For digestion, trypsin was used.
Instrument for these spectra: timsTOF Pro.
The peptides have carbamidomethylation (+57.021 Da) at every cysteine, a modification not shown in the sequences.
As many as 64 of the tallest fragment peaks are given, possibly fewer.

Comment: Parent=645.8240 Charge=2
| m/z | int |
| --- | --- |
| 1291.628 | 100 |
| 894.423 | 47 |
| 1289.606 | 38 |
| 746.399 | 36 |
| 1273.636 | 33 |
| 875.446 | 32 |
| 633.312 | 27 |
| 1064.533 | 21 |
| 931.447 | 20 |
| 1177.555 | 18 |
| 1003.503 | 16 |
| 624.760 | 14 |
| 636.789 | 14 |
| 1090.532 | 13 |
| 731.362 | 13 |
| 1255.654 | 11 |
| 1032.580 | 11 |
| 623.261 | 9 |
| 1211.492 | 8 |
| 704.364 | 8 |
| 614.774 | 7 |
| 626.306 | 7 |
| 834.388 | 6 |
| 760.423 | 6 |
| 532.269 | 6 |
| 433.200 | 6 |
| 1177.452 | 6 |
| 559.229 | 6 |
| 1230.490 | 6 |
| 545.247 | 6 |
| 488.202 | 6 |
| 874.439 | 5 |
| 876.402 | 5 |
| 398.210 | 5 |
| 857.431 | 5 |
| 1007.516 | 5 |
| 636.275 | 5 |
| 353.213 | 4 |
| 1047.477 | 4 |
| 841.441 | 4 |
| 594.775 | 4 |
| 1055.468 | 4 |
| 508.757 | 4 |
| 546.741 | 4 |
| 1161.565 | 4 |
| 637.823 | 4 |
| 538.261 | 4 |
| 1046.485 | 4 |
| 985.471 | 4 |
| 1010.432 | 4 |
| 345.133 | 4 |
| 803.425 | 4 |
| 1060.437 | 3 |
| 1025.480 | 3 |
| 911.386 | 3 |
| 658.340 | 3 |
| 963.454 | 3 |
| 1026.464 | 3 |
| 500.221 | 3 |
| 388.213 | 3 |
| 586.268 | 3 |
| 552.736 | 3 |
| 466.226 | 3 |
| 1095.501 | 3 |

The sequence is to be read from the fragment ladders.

Since the precursor at m/z 645.8240 has charge 2+, its neutral mass is 1289.633 Da.

y series, read from the C-terminus, starting from water plus a proton (19.018):
y? 433.200: +414.182 = residues left unassigned
y? 532.269: +99.069 = V
y? 633.312: +101.043 = T
y? 746.399: +113.087 = L/I
y? 875.446: +129.047 = E
y? 1003.503: +128.057 = Q
y? 1090.532: +87.029 = S
y? 1177.555: +87.023 = S
End of the y ladder to MH+: 113.09 = L/I

Series: b; read from: N-terminus; start: a proton (1.007):
b? 545.247: +544.240 = residues left unassigned
b? 658.340: +113.093 = L/I

That gives LSSQELTV[414.182]; these steps do not settle the rest. Read L as L or I.

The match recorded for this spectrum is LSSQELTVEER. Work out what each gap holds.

- EER: calculated 414.186, observed 414.182
Whole peptide: calculated 1289.646 Da, measured 1289.633.

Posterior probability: 0.99
Assignments:
y_6	746.399
y_7	875.446
y_5	633.312
y_10	1177.555
y_8	1003.503
y_9	1090.532
y_4	532.269
y_3	433.200
b_5	545.247
b_4-H2O	398.210
y_7-H2O	857.431
b_8-NH3	841.441
y_8-H2O	985.471
b_6	658.340